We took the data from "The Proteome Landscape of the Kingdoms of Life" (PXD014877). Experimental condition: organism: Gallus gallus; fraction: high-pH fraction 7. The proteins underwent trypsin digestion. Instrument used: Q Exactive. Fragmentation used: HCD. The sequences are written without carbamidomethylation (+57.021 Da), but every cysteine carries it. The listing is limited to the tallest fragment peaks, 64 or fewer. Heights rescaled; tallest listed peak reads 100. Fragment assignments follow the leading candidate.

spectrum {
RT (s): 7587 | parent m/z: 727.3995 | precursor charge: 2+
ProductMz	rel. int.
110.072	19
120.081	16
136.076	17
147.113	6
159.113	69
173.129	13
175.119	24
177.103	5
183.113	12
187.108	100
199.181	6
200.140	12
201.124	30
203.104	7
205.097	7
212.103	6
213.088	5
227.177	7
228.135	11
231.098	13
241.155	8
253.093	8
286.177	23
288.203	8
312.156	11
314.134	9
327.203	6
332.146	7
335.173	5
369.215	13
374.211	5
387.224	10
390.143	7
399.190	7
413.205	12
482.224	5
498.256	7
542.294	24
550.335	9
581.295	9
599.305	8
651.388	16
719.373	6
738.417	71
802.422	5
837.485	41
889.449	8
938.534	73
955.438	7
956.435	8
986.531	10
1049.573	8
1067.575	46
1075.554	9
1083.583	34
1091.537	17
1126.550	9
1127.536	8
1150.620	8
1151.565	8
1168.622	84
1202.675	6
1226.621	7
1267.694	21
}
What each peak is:
y1: 175.119
y2: 288.203
y4: 550.335
y5: 651.388
y6: 738.417
y7: 837.485
y8: 938.534
y9: 1067.575
y10: 1168.622
y11: 1267.694
b2: 187.108
b3: 286.177
b4: 387.224
y9-H2O: 1049.573
y10-H2O: 1150.620
b4-H2O: 369.215
b5-H2O: 498.256
b6-H2O: 599.305
a2: 159.113
internal VT-CO: 173.129
internal VT-H2O: 183.113
internal VT: 201.124
internal TE-CO: 203.104
internal TE-H2O: 213.088
internal TE: 231.098
internal TET-H2O: 314.134
internal TET: 332.146
Imm-Y: 136.076
Suggested sequence: SVVTETVSTYVIR
Probability: 99%
Theoretical neutral mass: 1452.7824 Da
Error: +1.4 ppm
Explained intensity: 69%
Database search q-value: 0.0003
Observed mass: 1452.784 Da
Residues whose order the peaks leave open: S1-V2, Y10-V11